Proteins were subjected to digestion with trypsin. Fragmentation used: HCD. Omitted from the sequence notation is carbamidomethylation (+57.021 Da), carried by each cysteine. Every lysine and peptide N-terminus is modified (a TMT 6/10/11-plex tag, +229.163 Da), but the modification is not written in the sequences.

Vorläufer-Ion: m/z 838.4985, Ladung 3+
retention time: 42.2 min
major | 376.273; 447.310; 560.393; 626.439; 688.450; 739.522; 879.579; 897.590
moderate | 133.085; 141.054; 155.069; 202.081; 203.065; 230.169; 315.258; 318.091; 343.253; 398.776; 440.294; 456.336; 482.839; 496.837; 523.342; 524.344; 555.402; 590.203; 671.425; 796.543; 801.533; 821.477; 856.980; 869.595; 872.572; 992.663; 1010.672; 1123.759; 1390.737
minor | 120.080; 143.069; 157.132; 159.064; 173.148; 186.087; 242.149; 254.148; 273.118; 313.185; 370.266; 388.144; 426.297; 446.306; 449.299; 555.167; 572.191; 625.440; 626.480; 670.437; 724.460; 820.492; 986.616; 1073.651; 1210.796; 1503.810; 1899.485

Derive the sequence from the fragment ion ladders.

The precursor is at m/z 838.4985, its charge is 3+, and its neutral mass is 2512.474 Da.

Reading from the C-terminal end, the y series starts at water plus a proton (19.018):
y1 376.273: +357.255 = K(+229.16)
y2 447.310: +71.037 = A
y3 560.393: +113.083 = L/I
y4 688.450: +128.057 = Q
y5 801.533: +113.083 = L/I
y6 872.572: +71.039 = A
y7 986.616: +114.044 = N
y8 1073.651: +87.035 = S
y 1390.737: +317.086 = residues not identified by this step
y 1503.810: +113.073 = L/I
Between the last y ion and the whole peptide (MH+): 1009.67 = residues not identified by this step

b series, read from the N-terminus, beginning at a proton (1.007):
b1 343.253: +342.246 = L/I with the terminal +229.16
b2 456.336: +113.083 = L/I
b3 555.402: +99.066 = V
b4 626.439: +71.037 = A
b5 739.522: +113.083 = L/I
b6 796.543: +57.021 = G
b7 897.590: +101.047 = T
b8 1010.672: +113.082 = L/I
b9 1123.759: +113.087 = L/I
b10 1210.796: +87.037 = S

From b 1210.796, y 1073.651 and the neutral mass: 230.04 = a mass that would fit D + D

Putting the steps together: LLVALGTLLS[230.04]SNALQLAK. This is not a full sequence. L stands for leucine or isoleucine, which have the same mass.

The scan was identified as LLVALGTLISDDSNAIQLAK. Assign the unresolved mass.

The gap of 230.04 is DD, calculated 230.054.
Total: 2512.488 Da calculated, 2512.474 Da from the precursor.

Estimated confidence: 99%
Annotated peaks: {"internal NA": 186.087, "internal SN": 202.081, "internal SD": 203.065, "intact tag": 230.169, "internal IQ": 242.149, "internal SNA": 273.118, "internal AIQ": 313.185, "a1": 315.258, "internal SDD": 318.091, "b1": 343.253, "y1": 376.273, "internal DSNA": 388.144, "y2": 447.310, "b2": 456.336, "b3": 555.402, "y3": 560.393, "b4": 626.439, "y4-H2O": 670.437, "y4-NH3": 671.425, "y4": 688.450, "b5": 739.522, "b6": 796.543, "y5": 801.533, "a7": 869.595, "y6": 872.572, "b7-H2O": 879.579, "b7": 897.590, "y7": 986.616, "b8-H2O": 992.663, "b8": 1010.672, "y8": 1073.651, "b9": 1123.759, "b10": 1210.796, "y11": 1390.737, "y12": 1503.810}